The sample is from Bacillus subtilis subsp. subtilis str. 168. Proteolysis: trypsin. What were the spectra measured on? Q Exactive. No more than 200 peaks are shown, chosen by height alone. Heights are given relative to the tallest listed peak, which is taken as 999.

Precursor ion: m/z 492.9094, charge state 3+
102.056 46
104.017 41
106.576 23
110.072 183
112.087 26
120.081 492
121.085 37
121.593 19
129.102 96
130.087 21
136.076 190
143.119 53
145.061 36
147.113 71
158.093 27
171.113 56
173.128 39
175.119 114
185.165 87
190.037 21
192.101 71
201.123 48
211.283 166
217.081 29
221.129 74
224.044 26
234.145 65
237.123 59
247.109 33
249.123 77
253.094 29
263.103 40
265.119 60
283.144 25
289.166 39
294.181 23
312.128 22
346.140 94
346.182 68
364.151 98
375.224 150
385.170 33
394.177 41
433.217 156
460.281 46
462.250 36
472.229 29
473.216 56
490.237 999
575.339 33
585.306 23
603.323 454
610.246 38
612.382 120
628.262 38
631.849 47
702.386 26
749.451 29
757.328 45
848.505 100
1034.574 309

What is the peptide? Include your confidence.
YTFDTFVIGSGNR - 99%

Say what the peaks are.
- imm R-NH3, 112.087
- imm F, 120.081
- imm F+i, 121.085
- imm Y, 136.076
- internal-IG-CO, 143.119
- internal-GS, 145.061
- y1-NH3, 158.093
- internal-IG, 171.113
- y1, 175.119
- internal-DT, 217.081
- internal-TF-CO, 221.129
- a2, 237.123
- b2-H2O, 247.109
- internal-TF, 249.123
- internal-FD, 263.103
- b2, 265.119
- y2, 289.166
- internal-TFD-H2O, 346.140
- y3, 346.182
- internal-TFD, 364.151
- b3-H2O, 394.177
- y4, 433.217
- y5-H2O, 472.229
- y5-NH3, 473.216
- y5, 490.237
- y6-H2O, 585.306
- y6, 603.323
- b5-H2O, 610.246
- b5, 628.262
- y7, 702.386
- b6-H2O, 757.328

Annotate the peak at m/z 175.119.
The signal at m/z 175.119 corresponds to y1, namely the last residue (R), charge 1+.

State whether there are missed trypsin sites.
No missed sites.

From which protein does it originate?
Chromosomal replication initiator protein DnaA (dnaA, P05648), residues 115 to 127.